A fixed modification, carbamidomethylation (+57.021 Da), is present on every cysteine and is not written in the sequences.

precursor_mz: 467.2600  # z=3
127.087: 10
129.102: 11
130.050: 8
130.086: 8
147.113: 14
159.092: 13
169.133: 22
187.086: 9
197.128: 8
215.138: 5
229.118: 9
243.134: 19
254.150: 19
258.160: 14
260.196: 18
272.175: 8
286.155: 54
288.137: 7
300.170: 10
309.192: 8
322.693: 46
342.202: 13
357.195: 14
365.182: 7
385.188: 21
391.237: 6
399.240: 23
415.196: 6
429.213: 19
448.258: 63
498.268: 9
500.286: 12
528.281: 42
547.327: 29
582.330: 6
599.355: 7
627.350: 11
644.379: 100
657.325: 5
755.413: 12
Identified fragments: 147.113 y1 +K, 260.196 y2 +L, 391.237 y3 +M, 448.258 y4 +G, 547.327 y5 +V, 644.379 y6 +P, 322.693 y6 2+, 286.155 b2 +VW, 399.240 b3 +L, 528.281 b4 +E, 627.350 b5 +V, 129.102 y1-H2O, 130.086 y1-NH3, 755.413 y7-H2O, 258.160 a2, 500.286 a4, 599.355 a5, 169.133 int. PV-CO, 197.128 int. PV, 215.138 int. LE-CO, 229.118 int. EV, 243.134 int. LE, 254.150 int. PVG, 272.175 int. WL-CO, 288.137 int. VGM, 300.170 int. WL, 342.202 int. LEV, 385.188 int. PVGM, 429.213 int. WLE, 159.092 immonium W
Candidates:
* VWLEVEPVGMLK, 0.99
Mods: none
Calculated monoisotopic mass: 1398.7581 Da
Mass error: +0.0 ppm
Cleavages seen: 10 of 11
Protein: Cell surface glycoprotein MUC18 (MCAM, P43121)
Measured neutral mass: 1398.758 Da
Order taken from the database: V1-W2

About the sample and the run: The sample analysed here came from Homo sapiens. Protease: trypsin. Spectra were acquired by HCD fragmentation.